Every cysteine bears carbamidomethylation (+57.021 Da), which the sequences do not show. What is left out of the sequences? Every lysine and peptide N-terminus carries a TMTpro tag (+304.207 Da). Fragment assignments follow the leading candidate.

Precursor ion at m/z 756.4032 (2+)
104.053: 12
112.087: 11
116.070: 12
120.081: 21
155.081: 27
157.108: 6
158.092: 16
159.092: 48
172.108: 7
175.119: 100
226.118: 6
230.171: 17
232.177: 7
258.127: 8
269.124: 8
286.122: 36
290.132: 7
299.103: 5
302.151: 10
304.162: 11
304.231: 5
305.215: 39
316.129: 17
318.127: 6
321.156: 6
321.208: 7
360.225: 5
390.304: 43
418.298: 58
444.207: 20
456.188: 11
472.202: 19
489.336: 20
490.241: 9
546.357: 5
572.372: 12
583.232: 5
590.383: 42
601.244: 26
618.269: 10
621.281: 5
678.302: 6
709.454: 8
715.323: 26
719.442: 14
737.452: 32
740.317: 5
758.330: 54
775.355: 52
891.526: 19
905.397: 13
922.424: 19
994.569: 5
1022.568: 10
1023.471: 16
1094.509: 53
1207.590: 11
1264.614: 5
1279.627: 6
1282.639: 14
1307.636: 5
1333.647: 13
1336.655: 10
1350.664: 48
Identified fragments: 104.053 = imm. M, 112.087 = imm. R-17, 120.081 = imm. F, 155.081 = internal PG, 157.108 = y1-18, 158.092 = y1-17, 159.092 = imm. W, 175.119 = y1, 286.122 = internal PGM, 290.132 = internal MW-28, 302.151 = internal FPG, 304.162 = y2, 305.215 = intact tag, 316.129 = internal WE, 318.127 = internal MW, 390.304 = a1, 418.298 = b1, 472.202 = internal PGMW, 489.336 = b2, 490.241 = y3, 572.372 = b3-18, 590.383 = b3, 601.244 = internal PGMWE, 621.281 = y4, 678.302 = y5, 709.454 = a4, 719.442 = b4-18, 737.452 = b4, 758.330 = y6-17, 775.355 = y6, 891.526 = b6, 905.397 = y7-17, 922.424 = y7, 994.569 = a7, 1022.568 = b7, 1023.471 = y8, 1094.509 = y9
Match: IATFPGMWER (firm)
PTMs: only the fixed ones | Calculated mass: 1510.7927 Da | Precursor mass error: -0.6 ppm | From protein: Kynurenine--oxoglutarate transaminase 3 (KYAT3, Q6YP21) | Order not shown by the fragments: none

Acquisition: The sample was sourced from Homo sapiens. Sample conditions: strain: HepaRG. The enzyme used for digestion was trypsin.